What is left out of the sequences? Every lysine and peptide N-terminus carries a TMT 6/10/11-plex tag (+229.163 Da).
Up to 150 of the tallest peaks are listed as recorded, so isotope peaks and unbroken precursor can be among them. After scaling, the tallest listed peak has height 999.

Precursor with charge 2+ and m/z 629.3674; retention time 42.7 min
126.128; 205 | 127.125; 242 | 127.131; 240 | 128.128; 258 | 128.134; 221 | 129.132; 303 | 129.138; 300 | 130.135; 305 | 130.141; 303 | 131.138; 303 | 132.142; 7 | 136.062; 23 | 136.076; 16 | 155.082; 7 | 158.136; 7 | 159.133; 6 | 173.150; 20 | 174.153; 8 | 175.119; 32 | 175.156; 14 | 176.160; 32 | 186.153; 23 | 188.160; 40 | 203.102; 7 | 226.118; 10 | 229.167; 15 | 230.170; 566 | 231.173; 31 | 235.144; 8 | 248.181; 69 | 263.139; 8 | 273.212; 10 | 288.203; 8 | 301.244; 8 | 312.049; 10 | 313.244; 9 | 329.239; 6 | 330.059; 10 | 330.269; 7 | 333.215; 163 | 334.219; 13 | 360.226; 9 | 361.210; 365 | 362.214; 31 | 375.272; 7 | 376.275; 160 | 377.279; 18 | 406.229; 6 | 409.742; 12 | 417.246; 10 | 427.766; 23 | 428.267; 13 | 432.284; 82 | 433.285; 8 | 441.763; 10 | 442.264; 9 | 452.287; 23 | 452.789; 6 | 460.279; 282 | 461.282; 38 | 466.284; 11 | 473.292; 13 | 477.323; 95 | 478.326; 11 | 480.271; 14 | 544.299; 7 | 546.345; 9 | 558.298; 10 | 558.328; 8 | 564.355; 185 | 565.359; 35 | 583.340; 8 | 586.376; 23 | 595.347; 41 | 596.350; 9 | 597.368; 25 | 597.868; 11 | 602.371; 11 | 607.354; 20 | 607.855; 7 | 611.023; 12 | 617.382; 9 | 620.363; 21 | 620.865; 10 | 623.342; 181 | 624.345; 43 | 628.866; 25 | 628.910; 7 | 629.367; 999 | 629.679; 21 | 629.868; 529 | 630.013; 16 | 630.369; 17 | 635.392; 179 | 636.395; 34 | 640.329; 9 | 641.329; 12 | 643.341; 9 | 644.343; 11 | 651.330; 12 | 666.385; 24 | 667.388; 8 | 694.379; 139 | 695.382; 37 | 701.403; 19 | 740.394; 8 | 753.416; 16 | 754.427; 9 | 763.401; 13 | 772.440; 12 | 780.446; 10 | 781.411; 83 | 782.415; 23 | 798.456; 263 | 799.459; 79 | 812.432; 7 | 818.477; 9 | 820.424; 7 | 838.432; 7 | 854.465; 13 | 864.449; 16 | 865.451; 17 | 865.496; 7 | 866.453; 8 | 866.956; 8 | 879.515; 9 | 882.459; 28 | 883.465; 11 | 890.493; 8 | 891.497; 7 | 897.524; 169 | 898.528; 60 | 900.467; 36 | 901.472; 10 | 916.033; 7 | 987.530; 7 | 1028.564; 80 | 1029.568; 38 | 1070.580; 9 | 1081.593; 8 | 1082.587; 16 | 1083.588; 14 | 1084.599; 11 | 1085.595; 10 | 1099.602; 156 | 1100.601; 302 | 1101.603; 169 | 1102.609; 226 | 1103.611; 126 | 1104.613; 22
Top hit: MVYASTK (confidence 99%)
Calculated mass: 1256.7204 Da | Matched intensity: 78% | Cleavages seen: 6 of 6 | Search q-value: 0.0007 | Source protein: Twinfilin (twf, Q9VFM9) | Protein positions: 99-105
Fragment assignments: 376.275 is y1+; 477.323 is y2+; 564.355 is y3+; 635.392 is y4+; 798.456 is y5+; 897.524 is y6+; 361.210 is b1+; 460.279 is b2+; 623.342 is b3+; 694.379 is b4+; 781.411 is b5+; 882.459 is b6+; 546.345 is y3-H2O+; 617.382 is y4-H2O+; 780.446 is y5-H2O+; 879.515 is y6-H2O+; 763.401 is b5-H2O+; 864.449 is b6-H2O+; 333.215 is a1+; 432.284 is a2+; 595.347 is a3+; 666.385 is a4+; 753.416 is a5+; 854.465 is a6+; 620.363 is p-H2O++; 629.367 is p++; 235.144 is VY-CO internal; 263.139 is VY internal; 136.076 is imm. Y; 230.170 is whole tag; 126.128 is reporter; 127.125 is reporter; 127.131 is reporter; 128.128 is reporter; 128.134 is reporter; 129.132 is reporter; 129.138 is reporter; 130.135 is reporter; 130.141 is reporter; 131.138 is reporter; 132.142 is reporter 13C; 231.173 is whole tag 13C; 334.219 is a1+ 13C; 362.214 is b1+ 13C; 377.279 is y1+ 13C; 433.285 is a2+ 13C; 461.282 is b2+ 13C; 478.326 is y2+ 13C; 565.359 is y3+ 13C; 596.350 is a3+ 13C; 620.865 is p-H2O++ 13C; 624.345 is b3+ 13C; 629.868 is p++ 13C; 630.369 is p++ 13C2; 636.395 is y4+ 13C; 667.388 is a4+ 13C; 695.382 is b4+ 13C; 782.415 is b5+ 13C; 799.459 is y5+ 13C; 865.451 is b6-H2O+ 13C; 866.453 is b6-H2O+ 13C2; 883.465 is b6+ 13C; 898.528 is y6+ 13C

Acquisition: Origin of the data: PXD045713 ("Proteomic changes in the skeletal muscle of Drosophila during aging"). Sample species: Drosophila melanogaster. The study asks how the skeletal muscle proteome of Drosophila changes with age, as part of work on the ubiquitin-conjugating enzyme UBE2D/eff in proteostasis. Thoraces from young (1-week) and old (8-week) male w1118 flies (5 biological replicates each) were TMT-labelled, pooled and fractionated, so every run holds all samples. Experimental condition: run type: fraction series; strain: w1118; material: thorax (skeletal muscle), male; mixed conditions: age 1 week and 8 weeks; fraction: 7. The protease here was trypsin. Mass spectrometer Orbitrap Fusion, fragmentation HCD.